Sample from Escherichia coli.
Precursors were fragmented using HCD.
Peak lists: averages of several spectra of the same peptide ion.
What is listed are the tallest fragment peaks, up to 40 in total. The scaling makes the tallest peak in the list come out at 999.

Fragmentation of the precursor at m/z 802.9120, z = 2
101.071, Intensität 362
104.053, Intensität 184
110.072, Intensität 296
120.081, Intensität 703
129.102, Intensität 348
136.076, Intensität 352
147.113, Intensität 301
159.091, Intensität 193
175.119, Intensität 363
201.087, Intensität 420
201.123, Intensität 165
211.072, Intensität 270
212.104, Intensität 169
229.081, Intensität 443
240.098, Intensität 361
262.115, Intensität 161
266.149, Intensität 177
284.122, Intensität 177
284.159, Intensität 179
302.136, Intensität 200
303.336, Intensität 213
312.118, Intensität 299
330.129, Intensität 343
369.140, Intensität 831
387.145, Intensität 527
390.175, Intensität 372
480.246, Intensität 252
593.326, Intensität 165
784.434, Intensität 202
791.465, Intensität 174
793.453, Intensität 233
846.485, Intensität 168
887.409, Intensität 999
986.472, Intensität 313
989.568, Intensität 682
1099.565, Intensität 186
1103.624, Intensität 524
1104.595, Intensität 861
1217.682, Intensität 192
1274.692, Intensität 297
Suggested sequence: DAT[+43.0058]GIDPVSLIAFDK (99%)
Chemical formula: C71H113N17O25
Calculated mass: 1603.8094 Da
Matched intensity: 32%
Bonds covered: 8 of 14
Source protein: Large ribosomal subunit protein uL4 (rplD, P60723)
Location: 171-185
Explained peaks: 1104.595 is y10, 120.081 is imm. F, 989.568 is y9, 129.102 is y1-H2O, 147.113 is y1, 1274.692 is y12, 480.246 is y4, 793.453 is y7, 1217.682 is y11, 284.159 is int(PVS), 266.149 is int(PVS-H2O), 593.326 is y5